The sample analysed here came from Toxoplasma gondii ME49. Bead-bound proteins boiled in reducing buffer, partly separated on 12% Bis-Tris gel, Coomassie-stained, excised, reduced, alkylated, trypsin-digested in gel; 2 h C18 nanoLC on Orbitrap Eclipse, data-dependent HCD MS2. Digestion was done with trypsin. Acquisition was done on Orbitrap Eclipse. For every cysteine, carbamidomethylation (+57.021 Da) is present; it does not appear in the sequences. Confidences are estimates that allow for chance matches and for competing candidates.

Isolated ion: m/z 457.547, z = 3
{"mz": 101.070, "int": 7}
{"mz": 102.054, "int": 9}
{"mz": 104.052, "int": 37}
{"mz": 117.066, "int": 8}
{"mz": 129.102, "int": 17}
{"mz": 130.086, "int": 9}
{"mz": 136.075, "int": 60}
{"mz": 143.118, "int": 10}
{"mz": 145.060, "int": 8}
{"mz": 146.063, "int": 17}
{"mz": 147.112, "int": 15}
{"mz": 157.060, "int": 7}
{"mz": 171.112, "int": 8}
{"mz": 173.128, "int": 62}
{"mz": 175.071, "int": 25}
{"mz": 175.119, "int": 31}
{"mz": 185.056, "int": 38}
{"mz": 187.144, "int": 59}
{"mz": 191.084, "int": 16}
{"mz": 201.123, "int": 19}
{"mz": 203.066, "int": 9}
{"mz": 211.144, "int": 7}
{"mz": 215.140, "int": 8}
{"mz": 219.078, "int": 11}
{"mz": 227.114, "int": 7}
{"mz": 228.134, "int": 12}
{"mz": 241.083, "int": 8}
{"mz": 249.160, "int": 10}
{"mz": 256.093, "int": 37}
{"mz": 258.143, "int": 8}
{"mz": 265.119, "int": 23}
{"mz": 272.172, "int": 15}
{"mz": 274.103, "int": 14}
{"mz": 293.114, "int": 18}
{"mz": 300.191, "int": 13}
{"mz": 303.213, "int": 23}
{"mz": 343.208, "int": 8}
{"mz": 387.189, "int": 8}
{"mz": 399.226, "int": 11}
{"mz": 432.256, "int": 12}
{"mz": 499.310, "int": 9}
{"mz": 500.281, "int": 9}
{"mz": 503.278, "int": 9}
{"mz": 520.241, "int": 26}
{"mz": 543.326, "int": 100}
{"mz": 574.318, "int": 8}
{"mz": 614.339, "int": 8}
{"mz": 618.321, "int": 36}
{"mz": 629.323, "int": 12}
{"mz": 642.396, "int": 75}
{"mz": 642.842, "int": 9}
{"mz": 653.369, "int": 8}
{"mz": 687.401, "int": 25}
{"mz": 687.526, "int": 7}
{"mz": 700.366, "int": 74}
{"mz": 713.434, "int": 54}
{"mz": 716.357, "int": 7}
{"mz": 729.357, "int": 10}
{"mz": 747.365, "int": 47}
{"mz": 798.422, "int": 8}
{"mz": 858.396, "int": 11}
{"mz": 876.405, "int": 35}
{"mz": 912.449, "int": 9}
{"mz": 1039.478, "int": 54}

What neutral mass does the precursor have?
1369.619 Da, calculated as (m/z − 1.00728) × 3.

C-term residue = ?
R, arginine.

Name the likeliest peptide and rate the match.
MSIYEEGEEKR
Confidence: high

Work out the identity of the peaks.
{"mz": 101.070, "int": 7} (?)
{"mz": 102.054, "int": 9} (E immonium)
{"mz": 104.052, "int": 37} (M immonium)
{"mz": 117.066, "int": 8} (?)
{"mz": 129.102, "int": 17} (?)
{"mz": 130.086, "int": 9} (?)
{"mz": 136.075, "int": 60} (Y immonium)
{"mz": 143.118, "int": 10} (?)
{"mz": 145.060, "int": 8} (?)
{"mz": 146.063, "int": 17} (?)
{"mz": 147.112, "int": 15} (?)
{"mz": 157.060, "int": 7} (?)
{"mz": 171.112, "int": 8} (?)
{"mz": 173.128, "int": 62} (?)
{"mz": 175.071, "int": 25} (?)
{"mz": 175.119, "int": 31} (y1)
{"mz": 185.056, "int": 38} (?)
{"mz": 187.144, "int": 59} (?)
{"mz": 191.084, "int": 16} (a2)
{"mz": 201.123, "int": 19} (?)
{"mz": 203.066, "int": 9} (?)
{"mz": 211.144, "int": 7} (?)
{"mz": 215.140, "int": 8} (?)
{"mz": 219.078, "int": 11} (b2)
{"mz": 227.114, "int": 7} (?)
{"mz": 228.134, "int": 12} (?)
{"mz": 241.083, "int": 8} (?)
{"mz": 249.160, "int": 10} (?)
{"mz": 256.093, "int": 37} (?)
{"mz": 258.143, "int": 8} (?)
{"mz": 265.119, "int": 23} (?)
{"mz": 272.172, "int": 15} (?)
{"mz": 274.103, "int": 14} (?)
{"mz": 293.114, "int": 18} (?)
{"mz": 300.191, "int": 13} (?)
{"mz": 303.213, "int": 23} (y2)
{"mz": 343.208, "int": 8} (?)
{"mz": 387.189, "int": 8} (int EEK)
{"mz": 399.226, "int": 11} (?)
{"mz": 432.256, "int": 12} (y3)
{"mz": 499.310, "int": 9} (?)
{"mz": 500.281, "int": 9} (?)
{"mz": 503.278, "int": 9} (?)
{"mz": 520.241, "int": 26} (y8^2)
{"mz": 543.326, "int": 100} (?)
{"mz": 574.318, "int": 8} (?)
{"mz": 614.339, "int": 8} (?)
{"mz": 618.321, "int": 36} (y5)
{"mz": 629.323, "int": 12} (?)
{"mz": 642.396, "int": 75} (?)
{"mz": 642.842, "int": 9} (?)
{"mz": 653.369, "int": 8} (?)
{"mz": 687.401, "int": 25} (?)
{"mz": 687.526, "int": 7} (?)
{"mz": 700.366, "int": 74} (?)
{"mz": 713.434, "int": 54} (?)
{"mz": 716.357, "int": 7} (?)
{"mz": 729.357, "int": 10} (y6-H2O)
{"mz": 747.365, "int": 47} (y6)
{"mz": 798.422, "int": 8} (?)
{"mz": 858.396, "int": 11} (y7-H2O)
{"mz": 876.405, "int": 35} (y7)
{"mz": 912.449, "int": 9} (?)
{"mz": 1039.478, "int": 54} (y8)
Probable co-eluting peptide: DSAVSRPLA [z=2] - b2 203.066, b3 274.103, y3 300.191, y5 543.326, y6 642.396, y7 713.434